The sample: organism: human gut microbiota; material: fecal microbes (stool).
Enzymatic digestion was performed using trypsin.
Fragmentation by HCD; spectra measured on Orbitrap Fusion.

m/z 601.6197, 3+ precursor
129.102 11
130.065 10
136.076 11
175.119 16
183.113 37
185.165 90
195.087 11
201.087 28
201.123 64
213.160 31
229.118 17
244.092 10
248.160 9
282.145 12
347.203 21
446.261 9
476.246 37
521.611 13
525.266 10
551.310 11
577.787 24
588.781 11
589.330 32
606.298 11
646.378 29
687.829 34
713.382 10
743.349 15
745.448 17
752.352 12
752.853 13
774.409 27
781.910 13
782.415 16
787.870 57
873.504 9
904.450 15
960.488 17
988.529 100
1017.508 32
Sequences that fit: {"EVAEYGHGWGQLEATR": "99%"}
Calculated monoisotopic mass: 1801.8384 Da; Intensity explained: 52%; Precursor neutral mass: 1801.837 Da; Residues the ladder does not order: E1-V2, G10-Q11, A14-T15
Ions assigned: y1 175.12 | y3 347.20 | y4 476.25 | y5 589.33 | y7 774.41 | y8 960.49 | y9 1017.51 | y10(2+) 577.79 | y11(2+) 606.30 | y12(2+) 687.83 | y13(2+) 752.35 | y14(2+) 787.87 | b2 229.12 | y13-H2O(2+) 743.35 | b3-H2O 282.15 | a2 201.12 | int(GH) 195.09 | int(AE) 201.09 | immonium Y 136.08 | y13(2+) isotope 752.85
Probable second peptide in the scan: VLDGAVTVLDAK/2 at m/z 600.85, with b2 213.16 | y4 446.26 | y6 646.38 | y7 745.45 | y9 873.50 | y10 988.53